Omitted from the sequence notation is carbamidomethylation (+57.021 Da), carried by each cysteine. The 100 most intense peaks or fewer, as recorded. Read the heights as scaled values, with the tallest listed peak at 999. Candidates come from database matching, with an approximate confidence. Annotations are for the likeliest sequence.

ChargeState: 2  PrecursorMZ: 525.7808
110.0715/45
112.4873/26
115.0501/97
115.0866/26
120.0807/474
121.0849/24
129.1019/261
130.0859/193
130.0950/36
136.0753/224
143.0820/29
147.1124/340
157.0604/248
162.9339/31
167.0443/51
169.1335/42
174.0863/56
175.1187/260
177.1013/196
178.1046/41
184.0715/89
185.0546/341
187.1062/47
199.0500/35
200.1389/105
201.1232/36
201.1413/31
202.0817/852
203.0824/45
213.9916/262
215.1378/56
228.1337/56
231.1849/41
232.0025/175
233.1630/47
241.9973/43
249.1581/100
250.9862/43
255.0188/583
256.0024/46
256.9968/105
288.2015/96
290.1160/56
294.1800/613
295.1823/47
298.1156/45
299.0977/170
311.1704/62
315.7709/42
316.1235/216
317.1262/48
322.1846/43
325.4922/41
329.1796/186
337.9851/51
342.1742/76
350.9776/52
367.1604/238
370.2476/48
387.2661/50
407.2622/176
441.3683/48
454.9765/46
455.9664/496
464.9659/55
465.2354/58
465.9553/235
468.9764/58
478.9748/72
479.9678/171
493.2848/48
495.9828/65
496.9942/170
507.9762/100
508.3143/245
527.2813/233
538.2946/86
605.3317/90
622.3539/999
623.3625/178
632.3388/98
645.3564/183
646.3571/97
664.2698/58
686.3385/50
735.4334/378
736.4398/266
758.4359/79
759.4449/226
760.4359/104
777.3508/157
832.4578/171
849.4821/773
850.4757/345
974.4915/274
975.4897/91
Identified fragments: 120.0807 immonium F, 121.0849 immonium F+i, 129.1019 y1-18, 130.0859 y1-17, 147.1124 y1, 174.0863 a2, 184.0715 b2-18, 185.0546 b2-17, 200.1389 int. NI-28, 201.1413 int. NI-28+i, 202.0817 b2, 215.1378 int. TL, 228.1337 int. NI, 294.1800 y2, 295.1823 y2+i, 298.1156 b3-18, 299.0977 b3-17, 311.1704 int. INT-18, 316.1235 b3, 317.1262 b3+i, 329.1796 int. INT, 342.1742 int. NNI, 407.2622 y3, 508.3143 y4, 605.3317 y5-17, 622.3539 y5, 623.3625 y5+i, 735.4334 y6, 736.4398 y6+i, 832.4578 y7-17, 849.4821 y7
Match: SNNINTLFK - 99%
Modifications: none | Chemical formula: C46H75N13O15 | Mass error: -3.3 ppm | Bond coverage: 7 of 8 | Protein match: BBSome complex member BBS2 (BBS2, Q9BXC9) | Position in protein: 704-712 | Order not shown by the fragments: S1-N2

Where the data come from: Taxonomy: Homo sapiens. Proteolysis was carried out with trypsin. Method used for fragmentation: HCD.